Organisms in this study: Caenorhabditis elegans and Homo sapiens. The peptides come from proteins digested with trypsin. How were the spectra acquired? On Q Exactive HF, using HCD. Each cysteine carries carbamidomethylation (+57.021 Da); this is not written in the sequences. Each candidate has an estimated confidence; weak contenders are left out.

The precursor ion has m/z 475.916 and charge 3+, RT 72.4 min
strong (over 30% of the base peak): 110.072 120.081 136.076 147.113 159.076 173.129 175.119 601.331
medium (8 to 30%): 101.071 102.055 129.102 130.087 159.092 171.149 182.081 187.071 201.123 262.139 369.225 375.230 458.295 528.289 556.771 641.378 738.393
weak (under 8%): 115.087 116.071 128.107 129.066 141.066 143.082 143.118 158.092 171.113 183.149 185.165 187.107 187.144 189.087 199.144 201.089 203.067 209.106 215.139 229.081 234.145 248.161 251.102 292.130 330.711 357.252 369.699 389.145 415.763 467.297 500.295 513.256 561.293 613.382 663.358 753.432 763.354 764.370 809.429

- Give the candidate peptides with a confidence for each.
  1. SILSDTAHPESLR, confident, 99%

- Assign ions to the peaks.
  175.119 (y1); 601.331 (y5); 738.393 (y6); 369.699 (y6^2); 809.429 (y7); 513.256 (y9^2); 556.771 (y10^2); 201.123 (b2); 158.092 (y1-NH3); 173.129 (a2); 102.055 (E immonium); 110.072 (H immonium)